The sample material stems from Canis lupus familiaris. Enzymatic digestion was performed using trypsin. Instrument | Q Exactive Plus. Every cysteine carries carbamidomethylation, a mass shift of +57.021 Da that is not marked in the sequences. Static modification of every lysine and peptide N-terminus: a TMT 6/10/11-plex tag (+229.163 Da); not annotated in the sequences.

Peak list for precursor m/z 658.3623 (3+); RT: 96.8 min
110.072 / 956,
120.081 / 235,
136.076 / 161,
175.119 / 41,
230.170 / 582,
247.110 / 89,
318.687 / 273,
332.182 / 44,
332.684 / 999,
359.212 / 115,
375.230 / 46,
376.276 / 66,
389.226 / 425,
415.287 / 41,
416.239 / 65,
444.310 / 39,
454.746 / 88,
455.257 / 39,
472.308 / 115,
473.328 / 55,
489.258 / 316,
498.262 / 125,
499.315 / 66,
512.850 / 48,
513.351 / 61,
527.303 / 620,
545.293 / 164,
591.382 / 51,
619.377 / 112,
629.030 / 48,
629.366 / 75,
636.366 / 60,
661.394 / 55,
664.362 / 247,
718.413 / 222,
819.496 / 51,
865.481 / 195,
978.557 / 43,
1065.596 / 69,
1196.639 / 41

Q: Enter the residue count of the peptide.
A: 14 residues long.

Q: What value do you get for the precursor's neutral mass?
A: 1972.065 Da, found by subtracting 1.00728 from the m/z and multiplying the difference by 3.

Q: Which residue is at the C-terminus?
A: Methionine (M)

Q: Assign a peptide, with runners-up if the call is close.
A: EPAHLMSLFGGKPM
Reliability: 0.99

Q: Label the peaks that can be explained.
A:
- 110.07: immonium H
- 120.08: immonium F
- 230.17: intact tag
- 247.11: y2
- 332.68: b4++
- 359.21: b1
- 389.23: b5++
- 415.29: int GK
- 454.75: b6++
- 472.31: int GGK
- 489.26: b7-H2O++
- 498.26: b7++
- 527.30: b3
- 619.38: int FGGK
- 636.37: a4
- 661.39: y4
- 664.36: b4
- 718.41: y5
- 865.48: y6
- 978.56: y7
- 1065.60: y8
- 1196.64: y9

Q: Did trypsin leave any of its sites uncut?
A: None.

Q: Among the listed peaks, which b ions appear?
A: b1, b3, b4, b5, b6 and b7.

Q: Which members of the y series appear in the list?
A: y2, y4, y5, y6, y7, y8 and y9.

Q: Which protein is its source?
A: Gelsolin (GSN, Q3SX14, Bos taurus), residues 480 to 493 (other genes whose proteins hold it: 1).